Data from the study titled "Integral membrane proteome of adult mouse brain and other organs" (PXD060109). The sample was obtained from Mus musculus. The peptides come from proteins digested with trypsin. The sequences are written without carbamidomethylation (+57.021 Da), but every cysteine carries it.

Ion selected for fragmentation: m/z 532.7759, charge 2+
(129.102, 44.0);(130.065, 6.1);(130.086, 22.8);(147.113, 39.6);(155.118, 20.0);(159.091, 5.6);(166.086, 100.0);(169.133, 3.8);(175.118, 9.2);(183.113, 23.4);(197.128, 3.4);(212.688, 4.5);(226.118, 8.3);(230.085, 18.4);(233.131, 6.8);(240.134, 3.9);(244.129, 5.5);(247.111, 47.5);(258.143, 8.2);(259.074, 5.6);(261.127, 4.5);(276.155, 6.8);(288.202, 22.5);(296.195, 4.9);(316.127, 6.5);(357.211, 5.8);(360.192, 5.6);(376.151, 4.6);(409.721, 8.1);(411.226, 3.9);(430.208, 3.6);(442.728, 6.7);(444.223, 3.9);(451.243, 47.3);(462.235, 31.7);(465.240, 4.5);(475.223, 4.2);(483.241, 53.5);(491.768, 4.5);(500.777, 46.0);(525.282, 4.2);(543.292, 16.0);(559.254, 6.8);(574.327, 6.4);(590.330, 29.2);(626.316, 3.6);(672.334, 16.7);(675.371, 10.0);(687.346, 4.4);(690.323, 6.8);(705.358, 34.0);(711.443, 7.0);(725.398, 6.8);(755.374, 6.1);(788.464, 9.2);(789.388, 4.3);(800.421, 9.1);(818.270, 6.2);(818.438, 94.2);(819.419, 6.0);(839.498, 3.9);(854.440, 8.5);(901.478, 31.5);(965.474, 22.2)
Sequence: VM[+15.9949]LDKWEK - secure
PTMs: oxidation on M2; Bond coverage: 7 of 7; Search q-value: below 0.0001; Neutral mass: 1063.537 Da; Residues the ladder does not order: none
Interpreted peaks: 818.438 (y6), 483.241 (y7^2), 247.111 (b2), 451.243 (y7-CH4SO^2), 500.777 (precursor-CH4SO^2), 129.102 (y1-H2O), 147.113 (y1), 705.358 (y5), 462.235 (y3), 901.478 (y7-CH4SO), 590.330 (y4), 183.113 (b2-CH4SO), 130.086 (y1-NH3), 965.474 (y7), 543.292 (internal LDKW), 800.421 (y6-H2O), 854.440 (b7-CH4SO), 258.143 (y2-H2O), 409.721 (y6^2), 276.155 (y2), 233.131 (internal M[+15.9949]L-CO), 725.398 (b6-CH4SO), 559.254 (internal DKWE), 316.127 (internal WE), 357.211 (internal LDK), 360.192 (b3), 159.091 (immonium W), 244.129 (internal DK), 296.195 (b3-CH4SO), 376.151 (internal M[+15.9949]LD), 261.127 (internal M[+15.9949]L), 687.346 (y5-H2O), 789.388 (b6), 475.223 (b4), 444.223 (y3-H2O), 411.226 (b4-CH4SO), 430.208 (internal DKW)